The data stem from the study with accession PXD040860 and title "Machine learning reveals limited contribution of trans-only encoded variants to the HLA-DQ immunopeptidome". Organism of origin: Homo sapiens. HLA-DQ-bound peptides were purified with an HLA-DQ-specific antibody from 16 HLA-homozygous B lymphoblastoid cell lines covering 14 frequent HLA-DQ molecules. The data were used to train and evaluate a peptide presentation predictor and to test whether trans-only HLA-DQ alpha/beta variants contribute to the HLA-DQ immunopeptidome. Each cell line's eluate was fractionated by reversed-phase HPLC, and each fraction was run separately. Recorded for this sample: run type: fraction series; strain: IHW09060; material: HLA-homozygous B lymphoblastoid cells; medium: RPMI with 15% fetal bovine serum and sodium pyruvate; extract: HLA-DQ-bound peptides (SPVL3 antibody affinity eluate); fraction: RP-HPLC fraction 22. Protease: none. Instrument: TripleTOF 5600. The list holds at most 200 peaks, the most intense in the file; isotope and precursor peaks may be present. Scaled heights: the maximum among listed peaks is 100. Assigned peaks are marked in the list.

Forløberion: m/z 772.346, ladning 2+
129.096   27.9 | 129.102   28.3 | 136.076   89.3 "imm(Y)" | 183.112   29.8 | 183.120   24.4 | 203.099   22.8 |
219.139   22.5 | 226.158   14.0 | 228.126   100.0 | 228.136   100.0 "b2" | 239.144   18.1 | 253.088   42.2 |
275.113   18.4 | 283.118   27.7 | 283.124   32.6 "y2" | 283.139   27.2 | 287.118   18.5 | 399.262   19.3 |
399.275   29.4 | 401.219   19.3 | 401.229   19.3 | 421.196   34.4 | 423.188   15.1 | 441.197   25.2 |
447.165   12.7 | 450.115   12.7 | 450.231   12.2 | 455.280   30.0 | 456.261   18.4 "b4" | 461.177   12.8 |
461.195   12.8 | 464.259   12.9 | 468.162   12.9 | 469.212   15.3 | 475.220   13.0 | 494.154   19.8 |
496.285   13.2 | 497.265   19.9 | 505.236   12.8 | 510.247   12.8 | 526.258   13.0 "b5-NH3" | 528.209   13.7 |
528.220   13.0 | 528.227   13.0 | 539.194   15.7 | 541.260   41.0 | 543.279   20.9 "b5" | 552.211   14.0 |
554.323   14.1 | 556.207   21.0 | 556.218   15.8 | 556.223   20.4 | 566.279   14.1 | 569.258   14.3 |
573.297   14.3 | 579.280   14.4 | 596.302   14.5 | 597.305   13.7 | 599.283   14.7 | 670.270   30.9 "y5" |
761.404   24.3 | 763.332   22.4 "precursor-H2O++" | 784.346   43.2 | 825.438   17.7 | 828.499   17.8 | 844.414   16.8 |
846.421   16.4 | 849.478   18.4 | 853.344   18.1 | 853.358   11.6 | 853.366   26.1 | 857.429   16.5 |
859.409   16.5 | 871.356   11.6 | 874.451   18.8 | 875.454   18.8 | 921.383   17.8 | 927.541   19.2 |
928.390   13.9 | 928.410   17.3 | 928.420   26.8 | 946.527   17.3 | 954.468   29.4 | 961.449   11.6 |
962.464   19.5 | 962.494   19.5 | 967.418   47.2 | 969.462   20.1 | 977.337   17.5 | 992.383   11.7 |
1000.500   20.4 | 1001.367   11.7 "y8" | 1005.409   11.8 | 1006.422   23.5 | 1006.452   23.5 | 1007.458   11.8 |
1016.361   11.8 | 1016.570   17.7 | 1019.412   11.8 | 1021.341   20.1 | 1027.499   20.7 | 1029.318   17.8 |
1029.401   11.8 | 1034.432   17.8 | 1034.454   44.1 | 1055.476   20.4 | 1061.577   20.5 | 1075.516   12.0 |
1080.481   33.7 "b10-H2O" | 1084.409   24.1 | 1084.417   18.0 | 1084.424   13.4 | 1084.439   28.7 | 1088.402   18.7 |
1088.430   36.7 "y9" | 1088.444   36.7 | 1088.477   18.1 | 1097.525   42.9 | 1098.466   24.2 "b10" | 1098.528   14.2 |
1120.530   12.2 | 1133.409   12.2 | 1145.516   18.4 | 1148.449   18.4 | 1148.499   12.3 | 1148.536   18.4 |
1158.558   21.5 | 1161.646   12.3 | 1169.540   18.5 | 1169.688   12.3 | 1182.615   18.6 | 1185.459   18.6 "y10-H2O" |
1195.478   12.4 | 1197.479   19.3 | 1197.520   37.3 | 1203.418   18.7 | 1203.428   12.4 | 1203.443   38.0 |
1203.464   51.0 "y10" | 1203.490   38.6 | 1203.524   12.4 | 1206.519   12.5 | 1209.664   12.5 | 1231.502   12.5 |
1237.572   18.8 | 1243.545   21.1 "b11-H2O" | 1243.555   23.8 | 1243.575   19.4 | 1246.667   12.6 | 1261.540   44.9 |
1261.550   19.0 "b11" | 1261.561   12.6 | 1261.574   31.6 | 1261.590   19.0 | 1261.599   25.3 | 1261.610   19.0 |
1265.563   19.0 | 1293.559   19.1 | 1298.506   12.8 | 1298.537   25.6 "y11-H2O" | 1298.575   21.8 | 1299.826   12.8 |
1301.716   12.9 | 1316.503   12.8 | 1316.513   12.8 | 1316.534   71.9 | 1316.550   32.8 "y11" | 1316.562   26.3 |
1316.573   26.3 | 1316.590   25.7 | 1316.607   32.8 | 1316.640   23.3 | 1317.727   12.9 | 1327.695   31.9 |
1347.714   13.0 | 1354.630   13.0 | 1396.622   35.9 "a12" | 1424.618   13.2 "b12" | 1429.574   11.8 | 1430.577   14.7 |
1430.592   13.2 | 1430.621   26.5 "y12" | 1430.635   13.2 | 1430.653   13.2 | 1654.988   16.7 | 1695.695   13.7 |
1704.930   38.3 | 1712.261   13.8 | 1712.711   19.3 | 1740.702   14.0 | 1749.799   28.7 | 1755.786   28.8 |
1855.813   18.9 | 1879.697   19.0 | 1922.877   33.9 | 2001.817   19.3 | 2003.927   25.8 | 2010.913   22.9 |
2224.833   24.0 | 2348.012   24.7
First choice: INLDSCIDHSYYT - 0.99
Mods: none
Formula: C67H98N16O24S
Cleavages seen: 9 of 12
Protein: Bis(5'-adenosyl)-triphosphatase ENPP4 (ENPP4, Q9Y6X5)
Residues: 249-261
Organism: Homo sapiens
Stretches of unproven order: C6-D8, H9-S10